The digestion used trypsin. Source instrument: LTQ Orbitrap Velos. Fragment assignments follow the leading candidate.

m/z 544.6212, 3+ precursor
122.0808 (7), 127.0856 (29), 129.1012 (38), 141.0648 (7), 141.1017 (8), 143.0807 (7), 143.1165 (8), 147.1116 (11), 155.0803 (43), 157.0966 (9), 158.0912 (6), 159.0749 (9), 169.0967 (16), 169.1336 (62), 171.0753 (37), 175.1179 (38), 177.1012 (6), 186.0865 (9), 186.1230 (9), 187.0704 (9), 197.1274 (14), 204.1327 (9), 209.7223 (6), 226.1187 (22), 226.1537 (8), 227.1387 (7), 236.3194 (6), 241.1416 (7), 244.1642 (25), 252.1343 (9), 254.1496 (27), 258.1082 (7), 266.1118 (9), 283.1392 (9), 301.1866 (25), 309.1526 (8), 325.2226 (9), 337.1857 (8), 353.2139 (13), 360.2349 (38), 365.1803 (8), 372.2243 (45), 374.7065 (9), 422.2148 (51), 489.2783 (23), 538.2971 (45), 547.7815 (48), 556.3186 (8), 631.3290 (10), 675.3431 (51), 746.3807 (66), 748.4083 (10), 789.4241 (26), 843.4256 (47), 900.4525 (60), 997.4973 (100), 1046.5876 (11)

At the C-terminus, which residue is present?
Arginine (R).

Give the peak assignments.
  175.1179 y1
  360.2349 y3
  489.2783 y4
  675.3431 y6
  746.3807 y7
  843.4256 y8
  422.2148 y8^2
  900.4525 y9
  997.4973 y10
  547.7815 y11^2
  197.1274 b2
  254.1496 b3
  353.2139 b4
  538.2971 b6
  789.4241 b9
  158.0912 y1-17
  365.1803 y7-17^2
  631.3290 y13-18^2
  169.1336 a2
  226.1537 a3
  325.2226 a4
  127.0856 internal GP-28
  129.1012 internal VG-28
  141.1017 internal PA-28
  155.0803 internal GP
  157.0966 internal VG
  159.0749 internal GE-28
  169.0967 internal PA
  186.0865 internal QG
  186.1230 internal GK
  187.0704 internal GE
  226.1187 internal GPA
  252.1343 internal GPP
  258.1082 internal AGE
  283.1392 internal QGP
  309.1526 internal GPPG

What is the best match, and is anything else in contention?
PVGVQGPPGPAGEEGKR - 0.99

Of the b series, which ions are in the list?
b2, b3, b4, b6 and b9.